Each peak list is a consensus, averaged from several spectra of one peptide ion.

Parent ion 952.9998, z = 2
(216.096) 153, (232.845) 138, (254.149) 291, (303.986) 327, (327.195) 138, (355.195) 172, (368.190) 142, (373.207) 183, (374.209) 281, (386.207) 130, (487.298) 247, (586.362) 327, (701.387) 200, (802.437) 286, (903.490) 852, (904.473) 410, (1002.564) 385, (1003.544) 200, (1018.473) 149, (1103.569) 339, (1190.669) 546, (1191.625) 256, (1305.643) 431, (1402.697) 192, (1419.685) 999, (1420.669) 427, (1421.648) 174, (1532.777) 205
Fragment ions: y13 = 1419.685 | y8 = 903.490 | y11 = 1190.669 | y12 = 1305.643 | y13 isotope = 1420.669 | y9 = 1002.564 | b11 = 1103.569 | y5 = 586.362 | b3-H2O = 254.149 | y7 = 802.437 | y3 = 374.209 | y4 = 487.298 | y14 = 1532.777 | y6 = 701.387 | y13-NH3 = 1402.697 | b4 = 373.207 | b4-H2O = 355.195
Sequences that fit:
* GTLTLNDSTVTTDVIAQR (prob. 99%)
Calculated monoisotopic mass: 1903.9851 Da; Explained intensity: 74%; Organism: Escherichia coli

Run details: Organism: Escherichia coli. Peptides were fragmented with HCD.